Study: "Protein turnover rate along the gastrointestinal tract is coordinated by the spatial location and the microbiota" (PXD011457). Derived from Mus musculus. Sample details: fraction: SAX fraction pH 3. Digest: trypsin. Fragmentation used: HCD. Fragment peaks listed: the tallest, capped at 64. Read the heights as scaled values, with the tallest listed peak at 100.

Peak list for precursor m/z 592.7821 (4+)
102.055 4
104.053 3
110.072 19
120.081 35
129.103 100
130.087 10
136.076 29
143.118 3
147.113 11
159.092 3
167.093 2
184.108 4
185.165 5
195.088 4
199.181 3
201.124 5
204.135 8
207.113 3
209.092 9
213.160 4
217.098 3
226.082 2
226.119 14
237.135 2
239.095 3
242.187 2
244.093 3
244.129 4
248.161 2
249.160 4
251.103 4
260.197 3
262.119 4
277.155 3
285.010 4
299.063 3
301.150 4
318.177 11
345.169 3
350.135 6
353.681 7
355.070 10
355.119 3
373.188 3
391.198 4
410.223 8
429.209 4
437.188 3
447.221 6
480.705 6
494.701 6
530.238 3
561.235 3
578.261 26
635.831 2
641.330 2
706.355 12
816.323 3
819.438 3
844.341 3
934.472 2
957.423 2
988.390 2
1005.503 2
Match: DKFNEC[Carbamidomethyl]GHVLYADIKMENGK
Estimated confidence: almost certain, 99%
Modifications: carbamidomethylation on C6
Elemental formula: C102H158N28O33S2
Calculated mass: 2367.0988 Da
Precursor mass error: +0.2 ppm
Explained intensity: 82%
Backbone bonds with an ion: 13 of 19
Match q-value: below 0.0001
From protein: Heterogeneous nuclear ribonucleoprotein M (Hnrnpm, Q9D0E1)
Protein positions: 670-689
Taxon: Mus musculus
Neutral mass: 2367.099 Da
Marked peaks: immonium E at 102.06, immonium M at 104.05, immonium H at 110.07, immonium F at 120.08, y1-H2O at 129.10, y1-NH3 at 130.09, immonium Y at 136.08, y1 at 147.11, int(GH-CO) at 167.09, int(VL-CO) at 185.17, int(GH) at 195.09, y2 at 204.14, int(VL) at 213.16, int(NE-H2O) at 226.08, b2-H2O at 226.12, int(HV) at 237.14, int(IK) at 242.19, int(NE) at 244.09, b2 at 244.13, int(LY-CO) at 249.16, int(FN) at 262.12, int(LY) at 277.16, y3-NH3 at 301.15, y3 at 318.18, y6-NH3++ at 345.17, int(YAD) at 350.14, y6++ at 353.68, int(C[Carbamidomethyl]GH) at 355.12, b3-H2O at 373.19, b3 at 391.20, y7++ at 410.22, y4-H2O at 429.21, y4 at 447.22, b8++ at 494.70, y5-NH3 at 561.24, y5 at 578.26, y11++ at 641.33, y6 at 706.36, y7 at 819.44, y8 at 934.47, b8 at 988.39, y9 at 1005.50